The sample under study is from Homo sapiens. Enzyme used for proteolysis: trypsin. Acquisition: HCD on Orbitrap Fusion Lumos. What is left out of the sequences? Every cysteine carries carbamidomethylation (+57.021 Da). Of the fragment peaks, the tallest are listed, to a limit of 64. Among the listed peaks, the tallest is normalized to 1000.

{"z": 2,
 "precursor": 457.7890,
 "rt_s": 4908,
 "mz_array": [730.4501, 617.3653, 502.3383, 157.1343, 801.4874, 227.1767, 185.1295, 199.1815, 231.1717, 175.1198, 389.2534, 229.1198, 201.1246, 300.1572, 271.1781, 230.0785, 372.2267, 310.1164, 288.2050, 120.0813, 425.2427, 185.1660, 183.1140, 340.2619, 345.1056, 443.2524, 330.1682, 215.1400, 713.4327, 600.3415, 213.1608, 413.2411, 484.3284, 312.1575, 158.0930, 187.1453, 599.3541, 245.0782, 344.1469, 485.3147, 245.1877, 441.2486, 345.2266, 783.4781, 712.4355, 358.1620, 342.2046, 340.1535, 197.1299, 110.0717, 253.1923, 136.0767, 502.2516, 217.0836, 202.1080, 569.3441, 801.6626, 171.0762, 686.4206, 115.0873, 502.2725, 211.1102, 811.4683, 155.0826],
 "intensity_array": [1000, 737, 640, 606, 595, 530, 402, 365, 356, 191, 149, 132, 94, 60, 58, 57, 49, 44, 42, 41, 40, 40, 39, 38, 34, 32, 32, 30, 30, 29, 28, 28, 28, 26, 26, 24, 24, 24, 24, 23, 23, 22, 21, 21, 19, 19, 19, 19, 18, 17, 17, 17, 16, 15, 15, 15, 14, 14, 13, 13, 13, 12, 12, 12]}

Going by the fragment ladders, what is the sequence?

Taking the precursor at m/z 457.7890 with its charge of 2+, we get a neutral mass of 913.563 Da.

y fragments, read from the C-terminus, starting with one water and one proton (19.018):
y1 175.1198: +156.1020 = R
y2 288.2050: +113.0852 = L/I
y3 389.2534: +101.0484 = T
y4 502.3383: +113.0849 = L/I
y5 617.3653: +115.0270 = possibly D
y6 730.4501: +113.0848 = L/I
y7 801.4874: +71.0373 = A
Taking the last y ion from MH+ leaves 113.08 = L/I

b series, N-terminal residue first, counted from a proton (1.007):
b2 185.1295: +184.1222 = a gap that may be A + L/I (this step gives no order)
b4 413.2411: +228.1116 = a gap that may be D + L/I, or E + V, or M + P (this step gives no order)

Sequence with mass gaps: LAL(115.0270 Da)LTLR. L = Leu or Ile.

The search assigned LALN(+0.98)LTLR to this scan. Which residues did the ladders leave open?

Gap 115.0270 -> N(+0.98) (115.027)
Whole peptide: calculated 913.560 Da, measured 913.563.

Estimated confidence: 0.99
Peaks accounted for: 157.1343 = a2, 158.0930 = y1-NH3, 175.1198 = y1, 185.1295 = b2, 187.1453 = int LT-CO, 197.1299 = int LT-H2O, 201.1246 = int LN(+0.98)-CO, 215.1400 = int LT, 229.1198 = int LN(+0.98), 271.1781 = y2-NH3, 288.2050 = y2, 300.1572 = int ALN(+0.98), 312.1575 = int N(+0.98)LT-H2O, 330.1682 = int N(+0.98)LT, 342.2046 = int LN(+0.98)L, 372.2267 = y3-NH3, 389.2534 = y3, 413.2411 = b4, 443.2524 = int LN(+0.98)LT, 484.3284 = y4-H2O, 485.3147 = y4-NH3, 502.3383 = y4, 599.3541 = y5-H2O, 600.3415 = y5-NH3, 617.3653 = y5, 712.4355 = y6-H2O, 730.4501 = y6, 783.4781 = y7-H2O, 801.4874 = y7